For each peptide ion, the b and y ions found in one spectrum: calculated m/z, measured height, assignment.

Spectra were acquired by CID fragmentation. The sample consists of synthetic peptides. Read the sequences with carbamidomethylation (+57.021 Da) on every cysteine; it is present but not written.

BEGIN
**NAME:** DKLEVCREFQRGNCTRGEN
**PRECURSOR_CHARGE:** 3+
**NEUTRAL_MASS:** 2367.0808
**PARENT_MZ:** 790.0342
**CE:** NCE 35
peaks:
1. 759.878;1000 b12^2
2. 731.367;417 b11^2
3. 669.802;370 y11^2
4. 1030.499;328 b8
5. 907.369;197 y8
6. 745.355;180 b6
7. 941.923;147 y15^2
8. 947.438;97 b15^2
9. 901.456;84 b7
10. 1062.987;71 y17^2
11. 357.213;66 b3
12. 653.316;62 b10^2
13. 486.256;60 b4
14. 812.374;57 y13^2
15. 896.914;55 b14^2
16. 1006.445;54 y16^2
17. 892.389;51 y14^2
18. 585.324;46 b5
19. 244.129;42 b2
20. 1118.521;40 b18^2
21. 576.274;39 y5
22. 850.347;34 y7
23. 1063.470;34 y9
24. 1054.000;34 b17^2
25. 596.268;33 y10^2
26. 589.287;29 b9^2
27. 1177.567;28 b9
28. 532.239;26 y9^2
29. 1305.626;23 b10
30. 373.181;13 b6^2
31. 475.226;13 y4
32. 451.232;12 b7^2
33. 425.677;10 y7^2
34. 454.188;10 y8^2
35. 1338.597;9 y11
36. 319.125;8 y3
37. 262.103;8 y2
38. 293.166;7 b5^2
39. 238.117;3 y4^2
40. 288.640;2 y5^2
41. 1461.727;2 b11
42. 1191.528;2 y10
43. 1467.639;1 y12
END

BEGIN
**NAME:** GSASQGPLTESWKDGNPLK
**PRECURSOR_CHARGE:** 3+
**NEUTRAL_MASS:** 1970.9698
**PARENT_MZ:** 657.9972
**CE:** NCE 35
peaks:
1. 771.402;1000 y14^2
2. 771.436;1000 y7
3. 835.431;271 y15^2
4. 431.188;56 b5
5. 637.822;53 y11^2
6. 587.299;41 y10^2
7. 303.130;29 b4
8. 522.777;28 y9^2
9. 488.210;22 b6
10. 643.341;20 y6
11. 528.314;14 y5
12. 856.897;11 b17^2
13. 471.293;9 y4
14. 799.394;9 b9
15. 694.364;8 y12^2
16. 216.098;8 b3
17. 698.347;7 b8
18. 585.263;6 b7
19. 928.437;6 b10
20. 479.261;5 y8^2
21. 808.371;5 b16^2
22. 357.250;5 y3
23. 751.350;3 b15^2
24. 722.839;3 b14^2
25. 1015.469;3 b11
26. 386.222;3 y7^2
27. 665.325;2 b13^2
28. 957.515;2 y8
29. 957.981;2 y18^2
30. 322.174;2 y6^2
31. 1201.548;2 b12
32. 1044.547;1 y9
33. 260.197;1 y2
34. 236.150;1 y4^2
END

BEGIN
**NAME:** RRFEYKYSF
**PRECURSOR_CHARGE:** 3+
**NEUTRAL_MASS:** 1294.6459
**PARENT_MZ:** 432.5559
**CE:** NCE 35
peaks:
1. 565.791;1000 b8^2
2. 522.275;611 b7^2
3. 440.743;599 b6^2
4. 166.086;598 y1
5. 253.118;405 y2
6. 295.164;331 b4^2
7. 416.182;151 y3
8. 544.277;137 y4
9. 376.696;113 b5^2
10. 354.174;104 y5^2
11. 418.695;96 y6^2
12. 707.340;87 y5
13. 492.229;45 y7^2
14. 313.210;39 b2
15. 460.278;37 b3
16. 157.108;35 b2^2
17. 589.320;31 b4
18. 752.384;30 b5
19. 570.280;26 y8^2
20. 230.643;23 b3^2
21. 272.642;19 y4^2
22. 880.479;7 b6
23. 836.383;7 y6
24. 983.451;4 y7
END

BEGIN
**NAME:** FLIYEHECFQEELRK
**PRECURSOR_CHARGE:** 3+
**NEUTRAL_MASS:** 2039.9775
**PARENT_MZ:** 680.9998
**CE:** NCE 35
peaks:
1. 261.160;1000 b2
2. 947.462;915 y14^2
3. 947.943;915 b14^2
4. 752.846;794 y11^2
5. 688.325;446 y10^2
6. 545.341;244 y4
7. 374.244;240 b3
8. 416.298;238 y3
9. 555.274;216 y8^2
10. 619.795;200 y9^2
11. 674.383;182 y5
12. 546.745;171 b8^2
13. 802.442;161 y6
14. 803.409;158 b6
15. 1109.541;151 y8
16. 949.510;129 y7
17. 666.350;104 b5
18. 1092.482;98 b8
19. 1239.550;87 b9
20. 932.451;84 b7
21. 475.259;76 y7^2
22. 1238.583;75 y9
23. 303.214;55 y2
24. 537.307;46 b4
25. 813.351;36 b12^2
26. 402.208;32 b6^2
27. 748.829;30 b11^2
28. 684.308;24 b10^2
29. 1367.609;21 b10
30. 273.174;20 y4^2
31. 401.725;19 y6^2
32. 337.695;13 y5^2
33. 1375.642;13 y10
34. 1496.651;12 b11
35. 466.729;11 b7^2
36. 1625.694;3 b12
37. 1504.685;1 y11
38. 1738.778;1 b13
END

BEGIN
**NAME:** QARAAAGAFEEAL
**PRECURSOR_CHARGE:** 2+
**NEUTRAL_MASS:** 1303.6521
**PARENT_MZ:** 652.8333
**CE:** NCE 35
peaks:
1. 587.286;1000 b12^2
2. 551.767;719 b11^2
3. 697.374;193 b8
4. 844.442;161 b9
5. 608.293;121 y5
6. 973.485;114 b10
7. 487.246;110 b10^2
8. 569.315;97 b6
9. 498.278;82 b5
10. 1102.528;70 b11
11. 807.388;57 y8
12. 736.351;38 y7
13. 461.224;33 y4
14. 626.337;27 b7
15. 332.182;21 y3
16. 422.725;21 b9^2
17. 203.139;20 y2
18. 427.241;20 b4
19. 553.285;19 y11^2
20. 588.804;16 y12^2
21. 356.204;15 b3
22. 878.425;14 y9
23. 949.463;13 y10
24. 1105.564;13 y11
25. 679.330;9 y6
26. 1173.565;7 b12
27. 349.191;3 b8^2
28. 200.103;2 b2
29. 1176.601;1 y12
END

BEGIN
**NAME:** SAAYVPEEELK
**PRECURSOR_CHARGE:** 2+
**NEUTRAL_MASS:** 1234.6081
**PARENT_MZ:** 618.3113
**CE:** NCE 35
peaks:
1. 744.377;1000 y6
2. 492.245;419 b5
3. 843.446;415 y7
4. 1006.509;146 y8
5. 393.177;142 b4
6. 539.277;122 y9^2
7. 1077.546;78 y9
8. 230.114;61 b3
9. 976.426;44 b9
10. 574.795;43 y10^2
11. 1089.510;26 b10
12. 518.282;26 y4
13. 589.298;25 b6
14. 260.197;22 y2
15. 503.758;21 y8^2
16. 718.341;17 b7
17. 647.325;15 y5
18. 389.239;12 y3
19. 847.383;10 b8
20. 422.227;7 y7^2
21. 372.692;7 y6^2
22. 324.166;4 y5^2
23. 1148.583;3 y10
END